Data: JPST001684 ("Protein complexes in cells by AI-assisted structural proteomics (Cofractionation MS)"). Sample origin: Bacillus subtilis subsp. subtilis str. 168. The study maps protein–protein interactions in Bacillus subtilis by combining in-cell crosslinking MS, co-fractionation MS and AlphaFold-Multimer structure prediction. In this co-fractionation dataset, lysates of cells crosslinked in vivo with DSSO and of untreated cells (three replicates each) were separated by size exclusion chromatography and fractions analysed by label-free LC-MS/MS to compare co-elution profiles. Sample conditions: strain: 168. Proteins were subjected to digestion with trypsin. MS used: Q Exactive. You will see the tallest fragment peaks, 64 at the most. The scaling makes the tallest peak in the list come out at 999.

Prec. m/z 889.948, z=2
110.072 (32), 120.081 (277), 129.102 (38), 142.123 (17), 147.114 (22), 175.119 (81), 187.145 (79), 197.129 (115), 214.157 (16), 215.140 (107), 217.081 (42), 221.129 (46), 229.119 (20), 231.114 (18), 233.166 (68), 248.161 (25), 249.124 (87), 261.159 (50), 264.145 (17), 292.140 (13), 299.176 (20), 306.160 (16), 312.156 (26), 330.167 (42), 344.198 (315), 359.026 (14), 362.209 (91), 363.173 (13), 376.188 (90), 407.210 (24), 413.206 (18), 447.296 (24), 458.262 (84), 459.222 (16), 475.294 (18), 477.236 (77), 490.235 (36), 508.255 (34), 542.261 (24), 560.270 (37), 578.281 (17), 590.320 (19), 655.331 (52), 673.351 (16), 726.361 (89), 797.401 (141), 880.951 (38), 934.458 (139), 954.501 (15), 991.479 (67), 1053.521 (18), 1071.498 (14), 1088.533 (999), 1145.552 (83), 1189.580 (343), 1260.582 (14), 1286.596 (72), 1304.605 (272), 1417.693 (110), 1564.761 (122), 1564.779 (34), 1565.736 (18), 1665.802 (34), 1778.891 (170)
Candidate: ITFLDTPGHAAFTTMR - 99%
Mods: none
Chemical formula: C80H123N21O23S
Share of listed intensity explained: 88%
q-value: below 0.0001
Organism: Bacillus subtilis
Peak annotations: 1088.53 (y10) | 1189.58 (y11) | 344.20 (b3-H2O) | 120.08 (Imm-F) | 1304.61 (y12) | 1778.89 (parent) | 797.40 (y7) | 934.46 (y8) | 1564.76 (y14) | 197.13 (b2-H2O) | 1417.69 (y13) | 215.14 (b2) | 362.21 (b3) | 376.19 (internal FLD) | 726.36 (y6) | 249.12 (internal TF) | 175.12 (y1) | 187.15 (a2) | 477.24 (internal TFLD) | 1286.60 (y12-H2O) | 233.17 (internal FL-CO) | 991.48 (y9) | 261.16 (internal FL) | 221.13 (internal TF-CO) | 217.08 (internal DT) | 330.17 (internal LDT) | 880.95 (parent-H2O^2) | 508.26 (y4) | 1665.80 (y15) | 110.07 (Imm-H) | 312.16 (internal LDT-H2O) | 407.21 (y3) | 447.30 (a4) | 229.12 (internal LD) | 590.32 (b5) | 475.29 (b4) | 231.11 (internal TF-H2O) | 306.16 (y2) | 459.22 (y8-NH3^2) | 673.35 (b6-H2O) | 1071.50 (y10-NH3) | 292.14 (internal PGH)